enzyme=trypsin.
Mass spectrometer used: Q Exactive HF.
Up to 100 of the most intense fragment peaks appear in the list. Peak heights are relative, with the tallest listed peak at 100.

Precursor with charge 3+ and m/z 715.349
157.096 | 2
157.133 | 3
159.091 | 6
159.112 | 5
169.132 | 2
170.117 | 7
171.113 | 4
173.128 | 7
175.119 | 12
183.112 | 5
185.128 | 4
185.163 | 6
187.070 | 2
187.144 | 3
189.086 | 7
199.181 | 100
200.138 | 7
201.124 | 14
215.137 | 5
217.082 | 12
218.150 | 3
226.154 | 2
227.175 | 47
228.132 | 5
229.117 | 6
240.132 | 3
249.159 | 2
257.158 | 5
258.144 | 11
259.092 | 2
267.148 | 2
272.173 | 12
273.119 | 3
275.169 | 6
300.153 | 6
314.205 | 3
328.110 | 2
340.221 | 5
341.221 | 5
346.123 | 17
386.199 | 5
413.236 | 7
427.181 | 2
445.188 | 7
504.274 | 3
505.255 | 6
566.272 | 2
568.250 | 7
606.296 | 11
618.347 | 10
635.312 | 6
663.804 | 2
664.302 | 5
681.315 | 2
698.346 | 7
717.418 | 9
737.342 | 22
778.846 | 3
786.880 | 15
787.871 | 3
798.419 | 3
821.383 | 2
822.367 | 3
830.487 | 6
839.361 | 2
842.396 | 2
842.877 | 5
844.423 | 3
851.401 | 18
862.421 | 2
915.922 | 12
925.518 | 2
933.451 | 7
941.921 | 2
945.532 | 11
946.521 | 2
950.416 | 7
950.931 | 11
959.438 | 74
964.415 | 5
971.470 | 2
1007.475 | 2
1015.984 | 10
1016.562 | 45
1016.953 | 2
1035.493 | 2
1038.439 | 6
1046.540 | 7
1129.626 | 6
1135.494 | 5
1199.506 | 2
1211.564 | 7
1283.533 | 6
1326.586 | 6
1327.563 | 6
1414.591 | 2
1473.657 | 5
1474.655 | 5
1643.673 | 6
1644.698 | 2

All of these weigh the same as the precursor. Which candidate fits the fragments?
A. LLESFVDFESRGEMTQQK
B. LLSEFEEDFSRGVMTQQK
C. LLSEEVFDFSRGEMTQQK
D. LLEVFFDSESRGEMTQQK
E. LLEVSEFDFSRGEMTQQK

C, namely LLSEEVFDFSRGEMTQQK. Counting the matched b and y ions gives 8 for A, 9 for B, 18 for C, 7 for D and 14 for E.

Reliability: 0.99
Annotation: internal LS-CO = 173.128, internal LS-H2O = 183.112, internal GE = 187.070, internal SE-CO = 189.086, a2 = 199.181, internal LS = 201.124, internal SE = 217.082, b2 = 227.175, internal EV = 229.117, y2-H2O = 257.158, y2-NH3 = 258.144, internal EE = 259.092, y2 = 275.169, b3 = 314.205, internal SEE-H2O = 328.110, internal SEE = 346.123, y3-NH3 = 386.199, internal SEEV = 445.188, y4 = 504.274, y10++ = 606.296, y5 = 635.312, y11++ = 663.804, y12++ = 737.342, y13++ = 786.880, y7 = 821.383, y14-H2O++ = 842.396, y14-NH3++ = 842.877, y14++ = 851.401, y15++ = 915.922, b8 = 933.451, y16-H2O++ = 950.416, y16-NH3++ = 950.931, y16++ = 959.438, y17-NH3++ = 1007.475, y17++ = 1015.984, y10 = 1211.564, y11 = 1326.586, y12 = 1473.657, y12 13C = 1474.655